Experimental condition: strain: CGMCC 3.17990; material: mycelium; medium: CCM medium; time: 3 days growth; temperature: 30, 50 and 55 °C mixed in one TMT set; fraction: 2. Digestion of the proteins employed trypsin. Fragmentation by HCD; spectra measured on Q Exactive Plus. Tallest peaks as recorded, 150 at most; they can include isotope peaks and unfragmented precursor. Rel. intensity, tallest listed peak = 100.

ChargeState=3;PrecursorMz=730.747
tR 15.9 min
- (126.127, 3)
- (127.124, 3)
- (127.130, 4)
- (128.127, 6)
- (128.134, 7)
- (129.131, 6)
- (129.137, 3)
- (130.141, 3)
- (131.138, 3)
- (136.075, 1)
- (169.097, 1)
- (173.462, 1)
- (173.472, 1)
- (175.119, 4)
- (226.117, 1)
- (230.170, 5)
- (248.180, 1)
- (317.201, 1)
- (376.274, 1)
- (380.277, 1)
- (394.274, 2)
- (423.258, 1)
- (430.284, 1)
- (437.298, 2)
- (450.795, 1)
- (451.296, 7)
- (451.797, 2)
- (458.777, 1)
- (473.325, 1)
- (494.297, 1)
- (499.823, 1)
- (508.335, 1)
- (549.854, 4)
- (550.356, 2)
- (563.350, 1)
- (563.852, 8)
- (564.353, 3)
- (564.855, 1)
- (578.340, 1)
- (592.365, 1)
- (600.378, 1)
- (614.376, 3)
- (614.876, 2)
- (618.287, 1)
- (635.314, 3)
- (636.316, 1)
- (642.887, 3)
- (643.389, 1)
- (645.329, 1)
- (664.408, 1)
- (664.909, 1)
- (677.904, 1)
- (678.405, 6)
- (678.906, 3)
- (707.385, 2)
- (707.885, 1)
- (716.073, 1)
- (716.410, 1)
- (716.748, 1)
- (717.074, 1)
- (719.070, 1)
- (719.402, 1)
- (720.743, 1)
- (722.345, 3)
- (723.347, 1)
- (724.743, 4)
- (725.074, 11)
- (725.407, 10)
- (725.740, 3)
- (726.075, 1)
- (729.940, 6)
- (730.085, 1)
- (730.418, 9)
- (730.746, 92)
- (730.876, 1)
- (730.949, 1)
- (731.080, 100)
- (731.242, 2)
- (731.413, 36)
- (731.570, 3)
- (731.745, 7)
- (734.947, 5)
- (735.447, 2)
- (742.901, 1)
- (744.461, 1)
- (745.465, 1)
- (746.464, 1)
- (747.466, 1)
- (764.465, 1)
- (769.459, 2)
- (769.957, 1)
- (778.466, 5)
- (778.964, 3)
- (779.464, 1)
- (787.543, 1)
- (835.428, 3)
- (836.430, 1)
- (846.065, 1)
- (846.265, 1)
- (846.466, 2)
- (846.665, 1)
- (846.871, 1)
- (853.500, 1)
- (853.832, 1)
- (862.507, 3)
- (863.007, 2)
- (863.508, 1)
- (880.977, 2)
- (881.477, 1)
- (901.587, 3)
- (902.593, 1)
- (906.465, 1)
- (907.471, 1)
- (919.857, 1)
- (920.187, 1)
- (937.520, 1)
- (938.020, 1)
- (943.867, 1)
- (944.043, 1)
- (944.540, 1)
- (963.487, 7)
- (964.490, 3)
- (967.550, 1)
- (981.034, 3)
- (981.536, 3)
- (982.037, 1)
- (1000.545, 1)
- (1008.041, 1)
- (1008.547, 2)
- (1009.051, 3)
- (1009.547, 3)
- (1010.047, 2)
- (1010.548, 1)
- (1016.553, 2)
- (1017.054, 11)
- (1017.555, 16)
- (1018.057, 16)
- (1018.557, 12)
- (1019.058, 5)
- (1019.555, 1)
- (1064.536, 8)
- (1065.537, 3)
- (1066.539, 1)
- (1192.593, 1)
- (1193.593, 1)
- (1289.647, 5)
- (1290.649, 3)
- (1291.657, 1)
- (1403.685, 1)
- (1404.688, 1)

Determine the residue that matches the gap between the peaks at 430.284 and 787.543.
The spacing comes out at 357.259. That corresponds to lysine (K) with a TMT 6/10/11-plex tag, residue mass 357.258.

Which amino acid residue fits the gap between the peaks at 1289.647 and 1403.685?
A gap of 114.038 fits asparagine (N), residue mass 114.043.

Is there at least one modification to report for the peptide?
Yes, namely a TMT 6/10/11-plex tag on the N-terminus and a TMT 6/10/11-plex tag on K3.

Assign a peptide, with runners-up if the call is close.
(tmt)-SLK(tmt)NPQTGALSPAYER (confident)

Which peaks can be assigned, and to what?
731.080 p+++ isotope, 730.746 p+++, 731.413 p+++ 2nd isotope, 725.074 p-NH3+++, 725.407 p-NH3+++ isotope, 563.852 b6++, 1064.536 y10, 128.134 reporter, 451.296 b4++, 963.487 y9, 731.745 p+++ 3rd isotope, 128.127 reporter, 129.131 reporter, 678.405 b9++, 778.466 b11++, 1289.647 y12, 734.947 b10++, 230.170 whole tag, 175.119 y1, 724.743 p-H2O+++, 127.130 reporter, 129.137 reporter, 901.587 b4, 1065.537 y10 isotope, 614.376 b7++, 635.314 y5, 131.138 reporter, 778.964 b11++ isotope, 964.490 y9 isotope, 722.345 y6, 126.127 reporter, 725.740 p-NH3+++ 2nd isotope, 564.353 b6++ isotope, 642.887 b8++, 130.141 reporter, 1290.649 y12 isotope, 127.124 reporter, 678.906 b9++ isotope, 835.428 y7, 862.507 b13++, 735.447 b10++ isotope, 451.797 b4++ isotope, 769.459 b11-H2O++, 863.007 b13++ isotope, 394.274 b3++, 880.977 y14++, 614.876 b7++ isotope, 906.465 y8, 937.520 y15++, 643.389 b8++ isotope, 1403.685 y13, 769.957 b11-H2O++ isotope, 881.477 y14++ isotope, 317.201 b1, 136.075 imm. Y, 938.020 y15++ isotope, 618.287 y5-NH3, 499.823 b5++, 1192.593 y11, 723.347 y6 isotope, 944.043 b14++, 636.316 y5 isotope, 787.543 b3, 779.464 b11++ 2nd isotope, 853.500 b13-H2O++, 169.097 PA internal, 902.593 b4 isotope, 645.329 y12++, 430.284 b2, 1404.688 y13 isotope, 944.540 b14++ isotope, 1291.657 y12 2nd isotope, 863.508 b13++ 2nd isotope, 836.430 y7 isotope, 907.471 y8 isotope, 726.075 p-NH3+++ 3rd isotope, 226.117 PQ internal, 1193.593 y11 isotope, 564.855 b6++ 2nd isotope, 1066.539 y10 2nd isotope

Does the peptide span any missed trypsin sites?
Yes: after K3 (1 in all).